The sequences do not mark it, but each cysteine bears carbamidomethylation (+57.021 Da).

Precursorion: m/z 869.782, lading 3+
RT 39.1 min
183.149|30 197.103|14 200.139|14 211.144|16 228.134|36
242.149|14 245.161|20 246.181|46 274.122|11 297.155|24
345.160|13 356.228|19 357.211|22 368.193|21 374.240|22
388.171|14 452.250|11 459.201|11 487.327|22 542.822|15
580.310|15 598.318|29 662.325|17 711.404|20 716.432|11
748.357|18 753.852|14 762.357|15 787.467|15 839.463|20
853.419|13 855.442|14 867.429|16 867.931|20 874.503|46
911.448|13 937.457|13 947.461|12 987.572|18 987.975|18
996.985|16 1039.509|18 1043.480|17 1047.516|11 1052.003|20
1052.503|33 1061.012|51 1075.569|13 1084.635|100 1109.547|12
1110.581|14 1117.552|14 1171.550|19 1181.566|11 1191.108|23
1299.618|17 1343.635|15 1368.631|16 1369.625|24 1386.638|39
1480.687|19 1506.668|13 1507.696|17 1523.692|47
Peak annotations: [(246.181, "y2"), (374.240, "y3"), (487.327, "y4"), (716.432, "y6"), (787.467, "y7"), (874.503, "y8"), (987.572, "y9"), (1084.635, "y10"), (542.822, "y10 2+"), (839.463, "y15 2+"), (1110.581, "y20 2+"), (228.134, "b2"), (388.171, "b3"), (459.201, "b4"), (1043.480, "b9"), (1171.550, "b10"), (1299.618, "b11"), (1386.638, "b12"), (1523.692, "b13"), (762.357, "b13 2+"), (867.429, "b15 2+"), (996.985, "b18 2+"), (1061.012, "b19 2+"), (1117.552, "b20 2+"), (1181.566, "b21 2+"), (356.228, "y3-H2O"), (357.211, "y3-NH3"), (1368.631, "b12-H2O"), (1369.625, "b12-NH3"), (1506.668, "b13-NH3"), (753.852, "b13-NH3 2+"), (937.457, "b17-H2O 2+"), (987.975, "b18-H2O 2+"), (1052.003, "b19-H2O 2+"), (1052.503, "b19-NH3 2+"), (200.139, "a2"), (183.149, "int PL-CO"), (211.144, "int PL"), (242.149, "int LQ"), (274.122, "int LC"), (345.160, "int LCA"), (598.318, "int PLSATQ"), (867.931, "b15 2+ M+1")]
Sequences that fit:
* [+43.0058]-ALCAEADRLQQSHPLSATQIQVK (high, 99%)
Chemical formula: C109H183N35O37S
Calculated mass: 2606.3235 Da
Matched intensity: 74%
Bonds covered: 17 of 22
Protein match: Spectrin alpha chain, non-erythrocytic 1 (SPTAN1, Q13813)
Position in protein: 313-335
Species: Homo sapiens
Order not fixed by the main ion series: A1-L2, E5-R8, V22-K23

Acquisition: Sample: Homo sapiens. Experimental condition: material: lung tissue; clinical group: adjacent non-tumor lung; method: label-free LC-MS/MS, Q Exactive, basic reversed-phase fractionation; fraction: bRPLC fraction 01. For digestion, trypsin was used. Frag. method: HCD.